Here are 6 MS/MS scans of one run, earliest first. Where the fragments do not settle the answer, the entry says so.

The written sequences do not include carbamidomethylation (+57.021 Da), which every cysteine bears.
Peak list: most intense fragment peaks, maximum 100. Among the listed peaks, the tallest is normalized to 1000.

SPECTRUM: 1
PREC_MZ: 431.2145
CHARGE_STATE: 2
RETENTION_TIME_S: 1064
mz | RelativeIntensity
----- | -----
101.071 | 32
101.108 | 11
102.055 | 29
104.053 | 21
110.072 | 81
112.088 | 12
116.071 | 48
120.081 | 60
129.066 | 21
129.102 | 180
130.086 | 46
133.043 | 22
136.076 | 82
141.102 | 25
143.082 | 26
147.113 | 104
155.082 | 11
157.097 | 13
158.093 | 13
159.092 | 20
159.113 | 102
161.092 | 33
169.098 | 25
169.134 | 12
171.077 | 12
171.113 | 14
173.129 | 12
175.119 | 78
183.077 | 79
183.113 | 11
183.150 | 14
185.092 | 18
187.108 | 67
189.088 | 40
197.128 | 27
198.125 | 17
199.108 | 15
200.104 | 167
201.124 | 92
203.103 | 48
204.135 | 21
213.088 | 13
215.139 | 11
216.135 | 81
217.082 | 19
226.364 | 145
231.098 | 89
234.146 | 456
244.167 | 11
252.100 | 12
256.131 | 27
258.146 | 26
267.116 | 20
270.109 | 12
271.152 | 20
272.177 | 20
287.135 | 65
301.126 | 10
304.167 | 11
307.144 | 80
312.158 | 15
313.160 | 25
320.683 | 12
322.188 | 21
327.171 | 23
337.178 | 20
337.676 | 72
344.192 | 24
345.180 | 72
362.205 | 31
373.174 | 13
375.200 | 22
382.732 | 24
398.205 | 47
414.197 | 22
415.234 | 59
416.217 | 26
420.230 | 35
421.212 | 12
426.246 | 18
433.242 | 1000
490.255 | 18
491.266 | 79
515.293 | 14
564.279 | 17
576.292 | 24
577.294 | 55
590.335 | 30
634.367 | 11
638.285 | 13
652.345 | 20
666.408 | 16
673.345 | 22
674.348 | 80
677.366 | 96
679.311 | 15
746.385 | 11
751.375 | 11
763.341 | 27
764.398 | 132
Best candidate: STPSWQR
How sure: moderate
Annotation: 175.119 = y(1) +R, 576.292 = y(4) +SWQ, 673.345 = y(5) +P, 337.178 = y(5)(2+), 189.088 = b(2) +ST, 373.174 = b(4) +PS, 158.093 = y(1)-NH3, 171.077 = b(2)-H2O, 161.092 = a(2), 258.146 = a(3), 345.180 = a(4), 101.071 = imm(Q), 112.088 = imm(R-NH3), 159.092 = imm(W)

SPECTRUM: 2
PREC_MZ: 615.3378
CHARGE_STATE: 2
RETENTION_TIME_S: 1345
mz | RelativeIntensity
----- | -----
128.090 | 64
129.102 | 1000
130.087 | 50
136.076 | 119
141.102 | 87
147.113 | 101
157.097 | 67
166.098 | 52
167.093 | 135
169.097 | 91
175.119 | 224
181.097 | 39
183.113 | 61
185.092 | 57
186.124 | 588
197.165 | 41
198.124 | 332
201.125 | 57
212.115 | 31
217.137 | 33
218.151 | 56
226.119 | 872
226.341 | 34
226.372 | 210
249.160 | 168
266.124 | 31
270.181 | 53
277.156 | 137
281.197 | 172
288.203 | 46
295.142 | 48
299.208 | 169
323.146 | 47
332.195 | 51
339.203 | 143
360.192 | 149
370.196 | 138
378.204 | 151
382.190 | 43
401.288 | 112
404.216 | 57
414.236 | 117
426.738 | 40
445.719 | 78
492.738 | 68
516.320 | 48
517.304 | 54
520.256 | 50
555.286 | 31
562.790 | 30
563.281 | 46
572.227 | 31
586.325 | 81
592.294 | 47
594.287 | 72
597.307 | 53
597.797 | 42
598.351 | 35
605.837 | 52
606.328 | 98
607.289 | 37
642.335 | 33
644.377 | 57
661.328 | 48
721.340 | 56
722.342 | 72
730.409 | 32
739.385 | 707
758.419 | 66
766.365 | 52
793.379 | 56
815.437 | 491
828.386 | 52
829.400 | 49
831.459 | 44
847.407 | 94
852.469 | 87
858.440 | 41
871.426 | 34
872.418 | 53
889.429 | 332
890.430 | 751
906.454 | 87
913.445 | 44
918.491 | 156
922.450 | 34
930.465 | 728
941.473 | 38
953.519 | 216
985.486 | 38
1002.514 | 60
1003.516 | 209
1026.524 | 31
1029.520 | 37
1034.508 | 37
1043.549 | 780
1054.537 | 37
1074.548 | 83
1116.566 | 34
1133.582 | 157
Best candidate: GKLDGNQDLIR picked at isotope +1
How sure: high
Modified residues: none
Annotation: 175.119 = y(1) +R, 288.203 = y(2) +I, 401.288 = y(3) +L, 516.320 = y(4) +D, 644.377 = y(5) +Q, 758.419 = y(6) +N, 815.437 = y(7) +G, 930.465 = y(8) +D, 1043.549 = y(9) +L, 586.325 = y(10)(2+) +K, 186.124 = b(2) +GK, 299.208 = b(3) +L, 414.236 = b(4) +D, 828.386 = b(8), 941.473 = b(9) +L, 913.445 = y(8)-NH3, 1026.524 = y(9)-NH3, 169.097 = b(2)-NH3, 281.197 = b(3)-H2O, 605.837 = precursor-H2O(2+), 606.328 = precursor-NH3(2+)
Apparently also in the isolation window: LYTLPASHATR/2 at m/z 615.34, with 277.156 = b(2), 378.204 = b(3), 642.335 = y(6), 739.385 = y(7), 852.469 = y(8), 953.519 = y(9)

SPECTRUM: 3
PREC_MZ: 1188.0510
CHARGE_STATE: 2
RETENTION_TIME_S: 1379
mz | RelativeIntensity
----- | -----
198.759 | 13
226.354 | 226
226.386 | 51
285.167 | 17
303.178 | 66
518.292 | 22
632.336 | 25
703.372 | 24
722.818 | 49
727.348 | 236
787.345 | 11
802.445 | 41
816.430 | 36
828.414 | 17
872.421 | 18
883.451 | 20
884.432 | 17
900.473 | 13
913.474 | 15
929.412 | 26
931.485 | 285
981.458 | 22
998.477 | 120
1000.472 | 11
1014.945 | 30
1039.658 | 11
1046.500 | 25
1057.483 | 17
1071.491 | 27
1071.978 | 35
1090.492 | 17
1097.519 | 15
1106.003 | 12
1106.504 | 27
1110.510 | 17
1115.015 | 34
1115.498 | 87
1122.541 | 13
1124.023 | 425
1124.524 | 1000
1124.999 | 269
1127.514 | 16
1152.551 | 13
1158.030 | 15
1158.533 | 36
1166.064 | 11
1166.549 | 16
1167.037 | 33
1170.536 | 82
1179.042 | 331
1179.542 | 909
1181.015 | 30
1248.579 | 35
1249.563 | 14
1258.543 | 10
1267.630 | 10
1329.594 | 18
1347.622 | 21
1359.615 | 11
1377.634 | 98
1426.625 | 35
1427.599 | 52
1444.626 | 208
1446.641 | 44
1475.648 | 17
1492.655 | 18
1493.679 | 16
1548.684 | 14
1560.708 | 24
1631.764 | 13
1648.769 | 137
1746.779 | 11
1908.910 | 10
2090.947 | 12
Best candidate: RQAQQDRDEMADEVANGNLSK
How sure: very high
Modified residues: none | Mass error: -2.4 ppm | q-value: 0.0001 | Source protein: Myosin-14 (MYH14, Q7Z406) | Organism: Homo sapiens
Annotation: 518.292 = y(5), 632.336 = y(6) +N, 703.372 = y(7) +A, 802.445 = y(8) +V, 931.485 = y(9) +E, 1046.500 = y(10) +D, 1248.579 = y(12) +MA, 1377.634 = y(13) +E, 1492.655 = y(14) +D, 1648.769 = y(15) +R, 2090.947 = y(19), 285.167 = b(2) +RQ, 727.348 = b(6), 883.451 = b(7) +R, 998.477 = b(8) +D, 1127.514 = b(9) +E, 1258.543 = b(10) +M, 1329.594 = b(11) +A, 1444.626 = b(12) +D, 722.818 = b(12)(2+), 787.345 = b(13)(2+) +E, 929.412 = b(16)(2+) +VAN, 1014.945 = b(18)(2+) +GN, 1071.491 = b(19)(2+) +L, 1115.015 = b(20)(2+) +S, 913.474 = y(9)-H2O, 1359.615 = y(13)-H2O, 1475.648 = y(14)-NH3, 1746.779 = y(16)-NH3, 981.458 = b(8)-NH3, 1110.510 = b(9)-NH3, 1426.625 = b(12)-H2O, 1427.599 = b(12)-NH3, 1106.003 = b(20)-H2O(2+), 1106.504 = b(20)-NH3(2+), 1179.042 = precursor-H2O(2+), 1179.542 = precursor-NH3(2+)

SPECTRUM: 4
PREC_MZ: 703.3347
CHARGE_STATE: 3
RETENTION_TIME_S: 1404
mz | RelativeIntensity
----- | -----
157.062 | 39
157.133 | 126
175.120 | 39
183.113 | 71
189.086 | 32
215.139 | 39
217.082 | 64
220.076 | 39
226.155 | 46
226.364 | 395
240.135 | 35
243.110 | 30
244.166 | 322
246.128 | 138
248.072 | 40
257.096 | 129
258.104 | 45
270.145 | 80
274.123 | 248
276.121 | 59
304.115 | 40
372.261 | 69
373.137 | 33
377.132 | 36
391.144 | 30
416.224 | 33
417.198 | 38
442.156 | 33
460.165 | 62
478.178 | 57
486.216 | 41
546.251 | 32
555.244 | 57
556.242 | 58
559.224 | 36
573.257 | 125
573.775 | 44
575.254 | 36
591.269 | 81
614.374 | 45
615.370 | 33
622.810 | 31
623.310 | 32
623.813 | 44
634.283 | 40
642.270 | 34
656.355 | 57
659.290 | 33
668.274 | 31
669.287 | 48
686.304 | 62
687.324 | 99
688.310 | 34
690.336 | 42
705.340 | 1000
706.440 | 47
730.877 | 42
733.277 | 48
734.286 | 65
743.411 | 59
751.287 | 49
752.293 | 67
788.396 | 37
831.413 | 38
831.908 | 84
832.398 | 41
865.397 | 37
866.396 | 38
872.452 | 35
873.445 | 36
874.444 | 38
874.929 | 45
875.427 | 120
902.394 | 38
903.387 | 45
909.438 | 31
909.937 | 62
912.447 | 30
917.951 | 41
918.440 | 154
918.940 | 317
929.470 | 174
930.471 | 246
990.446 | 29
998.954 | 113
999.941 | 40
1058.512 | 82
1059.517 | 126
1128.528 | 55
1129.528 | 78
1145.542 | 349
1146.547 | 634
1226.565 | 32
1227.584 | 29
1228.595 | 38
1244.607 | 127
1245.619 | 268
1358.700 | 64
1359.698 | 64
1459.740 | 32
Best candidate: LCSSSDTLVSEGEENQKPK
How sure: very high
Modified residues: only the fixed ones | Mass error: +4.0 ppm | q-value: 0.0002 | Source protein: Protein FAM83B (FAM83B, Q5T0W9) | Organism: Homo sapiens
Annotation: 244.166 = y(2) +PK, 372.261 = y(3) +K, 743.411 = y(6) +ENQ, 872.452 = y(7) +E, 929.470 = y(8) +G, 1058.512 = y(9) +E, 1145.542 = y(10) +S, 1244.607 = y(11) +V, 622.810 = y(11)(2+), 917.951 = y(17)(2+), 274.123 = b(2) +LC, 751.287 = b(7), 226.155 = y(2)-H2O, 912.447 = y(8)-NH3, 1128.528 = y(10)-NH3, 1227.584 = y(11)-NH3, 909.438 = y(17)-NH3(2+), 733.277 = b(7)-H2O, 246.128 = a(2), 304.115 = internal SDT, 373.137 = internal EEN, 377.132 = internal SSSD, 391.144 = internal SSDT, 417.198 = internal SDTL, 623.310 = y(11)(2+) iso1, 623.813 = y(11)(2+) iso2, 909.937 = y(17)-NH3(2+) iso1, 1228.595 = y(11)-NH3 iso1

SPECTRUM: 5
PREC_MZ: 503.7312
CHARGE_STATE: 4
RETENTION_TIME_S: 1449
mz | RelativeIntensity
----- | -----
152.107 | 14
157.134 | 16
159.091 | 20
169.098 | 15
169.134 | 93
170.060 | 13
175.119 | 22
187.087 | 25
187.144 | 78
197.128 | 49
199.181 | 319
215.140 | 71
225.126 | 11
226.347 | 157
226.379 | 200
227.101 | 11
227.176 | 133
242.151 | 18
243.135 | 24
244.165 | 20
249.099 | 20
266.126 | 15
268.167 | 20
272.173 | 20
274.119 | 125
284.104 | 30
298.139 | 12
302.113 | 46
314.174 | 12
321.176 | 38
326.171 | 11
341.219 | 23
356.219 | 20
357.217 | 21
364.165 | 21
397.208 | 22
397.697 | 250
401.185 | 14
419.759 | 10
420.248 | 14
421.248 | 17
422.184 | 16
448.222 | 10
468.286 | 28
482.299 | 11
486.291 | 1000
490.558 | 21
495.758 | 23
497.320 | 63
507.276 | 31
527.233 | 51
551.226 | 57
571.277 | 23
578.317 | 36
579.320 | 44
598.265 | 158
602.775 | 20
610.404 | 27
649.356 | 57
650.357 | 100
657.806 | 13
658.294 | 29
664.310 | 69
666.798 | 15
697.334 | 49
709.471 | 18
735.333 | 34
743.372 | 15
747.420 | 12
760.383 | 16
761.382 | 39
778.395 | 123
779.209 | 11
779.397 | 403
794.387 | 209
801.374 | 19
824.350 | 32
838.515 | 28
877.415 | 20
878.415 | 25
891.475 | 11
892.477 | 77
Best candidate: DWIQHQNTSTHIESCR
How sure: high
Modified residues: only the fixed ones | Mass error: -0.5 ppm | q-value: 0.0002 | Source protein: Zinc finger protein 638 (ZNF638, Q14966) | Organism: Homo sapiens
Annotation: 175.119 = y(1) +R, 422.184 = y(3) +SC, 551.226 = y(4) +E, 664.310 = y(5) +I, 801.374 = y(6) +H, 401.185 = y(6)(2+), 364.165 = y(9)(3+) +TST, 602.775 = y(10)(2+) +N, 666.798 = y(11)(2+) +Q, 735.333 = y(12)(2+) +H, 490.558 = y(12)(3+), 302.113 = b(2) +DW, 657.806 = y(11)-H2O(2+), 658.294 = y(11)-NH3(2+), 284.104 = b(2)-H2O, 274.119 = a(2), 159.091 = imm(W)
Apparently also in the isolation window: LLEAASVSSK/2 at m/z 502.78, with 227.176 = b(2), 321.176 = y(3), 356.219 = b(3), 420.248 = y(4), 507.276 = y(5), 578.317 = y(6), 649.356 = y(7), 778.395 = y(8), 891.475 = y(9)

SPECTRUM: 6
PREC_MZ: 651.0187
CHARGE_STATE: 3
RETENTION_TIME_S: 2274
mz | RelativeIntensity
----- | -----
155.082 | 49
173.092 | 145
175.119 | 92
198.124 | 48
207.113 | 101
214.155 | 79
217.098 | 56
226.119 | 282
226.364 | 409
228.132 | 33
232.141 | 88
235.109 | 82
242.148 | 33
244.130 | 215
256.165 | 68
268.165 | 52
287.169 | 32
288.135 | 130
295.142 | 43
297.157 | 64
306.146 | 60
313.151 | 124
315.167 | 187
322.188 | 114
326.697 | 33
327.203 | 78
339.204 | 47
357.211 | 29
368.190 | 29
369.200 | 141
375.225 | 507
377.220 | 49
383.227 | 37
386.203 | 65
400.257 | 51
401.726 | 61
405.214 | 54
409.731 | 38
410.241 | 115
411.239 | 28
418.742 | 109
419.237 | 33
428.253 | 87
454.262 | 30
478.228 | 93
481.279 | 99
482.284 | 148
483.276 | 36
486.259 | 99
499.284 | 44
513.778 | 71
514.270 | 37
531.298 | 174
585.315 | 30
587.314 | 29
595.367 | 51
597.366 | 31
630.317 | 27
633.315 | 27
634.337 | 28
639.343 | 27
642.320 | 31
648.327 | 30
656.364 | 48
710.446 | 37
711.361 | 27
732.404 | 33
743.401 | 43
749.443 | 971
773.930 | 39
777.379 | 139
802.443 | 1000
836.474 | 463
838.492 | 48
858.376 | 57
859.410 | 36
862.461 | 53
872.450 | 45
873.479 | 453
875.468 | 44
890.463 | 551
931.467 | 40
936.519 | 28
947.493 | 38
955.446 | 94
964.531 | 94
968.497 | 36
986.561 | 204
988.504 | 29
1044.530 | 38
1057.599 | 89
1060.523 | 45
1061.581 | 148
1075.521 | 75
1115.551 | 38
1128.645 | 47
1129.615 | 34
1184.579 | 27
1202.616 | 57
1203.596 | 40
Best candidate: FSAVKDELPQSPGLIHGR
How sure: very high
Modified residues: none | Mass error: +1.0 ppm | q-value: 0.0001 | Source protein: Synaptotagmin-like protein 2 (SYTL2, Q9HCH5) | Organism: Homo sapiens
Annotation: 175.119 = y(1) +R, 232.141 = y(2) +G, 369.200 = y(3) +H, 482.284 = y(4) +I, 595.367 = y(5) +L, 326.697 = y(6)(2+) +G, 749.443 = y(7) +P, 375.225 = y(7)(2+), 836.474 = y(8) +S, 418.742 = y(8)(2+), 964.531 = y(9) +Q, 1061.581 = y(10) +P, 531.298 = y(10)(2+), 773.930 = y(14)(2+), 235.109 = b(2) +FS, 306.146 = b(3) +A, 405.214 = b(4) +V, 777.379 = b(7) +KDE, 890.463 = b(8) +L, 1202.616 = b(11) +PQS, 409.731 = y(8)-H2O(2+), 217.098 = b(2)-H2O, 288.135 = b(3)-H2O, 872.450 = b(8)-H2O, 207.113 = a(2), 377.220 = a(4), 155.082 = internal PG, 198.124 = internal PQ-CO, 226.119 = internal PQ, 268.165 = internal PGL, 295.142 = internal PQS-H2O, 313.151 = internal PQS, 339.204 = internal LPQ, 486.259 = internal KDEL
Apparently also in the isolation window: TAAALAPASLTSAR/2 at m/z 650.87, with 173.092 = b(2), 244.130 = b(3), 315.167 = b(4), 428.253 = b(5), 499.284 = b(6), 802.443 = y(8), 873.479 = y(9), 986.561 = y(10), 1057.599 = y(11), 1128.645 = y(12)

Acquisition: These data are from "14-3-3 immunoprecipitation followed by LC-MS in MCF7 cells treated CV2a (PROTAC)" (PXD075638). The sample originates from Homo sapiens. Experimental condition: strain: MCF7; material: cells; extract: pan-14-3-3 immunoprecipitation. Proteins were digested with trypsin. Instrument and fragmentation method: Orbitrap Exploris 480, HCD.